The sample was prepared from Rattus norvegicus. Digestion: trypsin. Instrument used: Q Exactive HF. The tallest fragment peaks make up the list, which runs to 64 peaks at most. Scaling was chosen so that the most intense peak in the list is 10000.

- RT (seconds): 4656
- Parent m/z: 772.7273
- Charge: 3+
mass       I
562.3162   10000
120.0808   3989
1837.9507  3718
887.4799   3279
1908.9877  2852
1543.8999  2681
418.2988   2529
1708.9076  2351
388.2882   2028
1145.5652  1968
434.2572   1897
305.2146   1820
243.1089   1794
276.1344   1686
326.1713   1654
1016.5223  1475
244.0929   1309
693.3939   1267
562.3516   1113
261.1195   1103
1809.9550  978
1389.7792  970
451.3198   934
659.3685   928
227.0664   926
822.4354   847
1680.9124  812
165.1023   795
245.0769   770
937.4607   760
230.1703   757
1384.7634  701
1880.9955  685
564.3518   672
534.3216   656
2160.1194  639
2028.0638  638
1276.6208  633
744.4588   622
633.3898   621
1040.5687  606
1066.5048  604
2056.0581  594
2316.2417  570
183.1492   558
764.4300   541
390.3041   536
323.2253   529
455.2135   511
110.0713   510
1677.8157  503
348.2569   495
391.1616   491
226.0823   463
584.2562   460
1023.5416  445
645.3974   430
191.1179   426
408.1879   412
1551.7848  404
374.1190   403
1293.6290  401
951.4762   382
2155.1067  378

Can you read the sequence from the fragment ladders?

The precursor has m/z 772.7273 and charge 3+, which gives a neutral mass of 2315.160 Da.

y series, reading in from the C-terminus, initial value water plus a proton (19.018):
y2 261.1195: +242.1017 = possibly N + Q (order not shown)
y3 408.1879: +147.0684 = F
y 1040.5687: +632.3808 = an unassigned stretch
The whole peptide (MH+) lies 1275.60 above the last y ion, matching an unassigned stretch

With a proton (1.007) as the starting point, the b ladder from the N-terminus reads:
b1 434.2572: +433.2499 = E with the terminal +304.21
b2 562.3162: +128.0590 = Q
b3 659.3685: +97.0523 = P
b5 887.4799: +228.1114 = possibly D + L/I, or E + V, or M + P (order not shown)
b6 1016.5223: +129.0424 = E
b7 1145.5652: +129.0429 = E
b9 1708.9076: +563.3424 = possibly K(+304.21) + M (order not shown)
b10 1837.9507: +129.0431 = E
b11 1908.9877: +71.0370 = A
b12 2056.0581: +147.0704 = F
How far from the last b ion to MH+ minus water? 242.10 = possibly N + Q (order not shown)

b 1145.5652 plus y 1040.5687 differs from the neutral mass plus two protons by 131.04 = M
b 1708.9076 plus y 1040.5687 differs from the neutral mass plus two protons by 432.30 = K(+304.21)

Sequence with mass gaps: [+304.2071]-EQP{228.1114}EEMK[+304.2071]EAF{242.1017}.

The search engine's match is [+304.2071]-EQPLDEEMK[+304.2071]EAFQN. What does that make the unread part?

The gap of 228.1114 is LD, calculated 228.111.
The gap of 242.1017 is QN, calculated 242.102.
The whole peptide comes to 2315.160 Da, against 2315.160 measured.

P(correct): 99%
Annotated peaks: 261.12 y2; 408.19 y3; 1040.57 y6; 434.26 b1; 562.32 b2; 659.37 b3; 887.48 b5; 1016.52 b6; 1145.57 b7; 1708.91 b9; 1837.95 b10; 1908.99 b11; 2056.06 b12; 243.11 y2-H2O; 244.09 y2-NH3; 391.16 y3-NH3; 1023.54 y6-NH3; 534.32 a2; 1680.91 a9; 1809.96 a10; 1881.00 a11; 2028.06 a12; 227.07 int. DE-H2O; 245.08 int. DE; 276.13 int. FQ; 326.17 int. PLD; 374.12 int. DEE; 455.21 int. PLDE; 562.35 int. K[+304.2071]E; 564.35 int. MK[+304.2071]; 584.26 int. PLDEE; 633.39 int. K[+304.2071]EA; 693.39 int. EMK[+304.2071]; 764.43 int. MK[+304.2071]EA; 822.44 int. EEMK[+304.2071]; 120.08 immonium F; 305.21 cleaved tag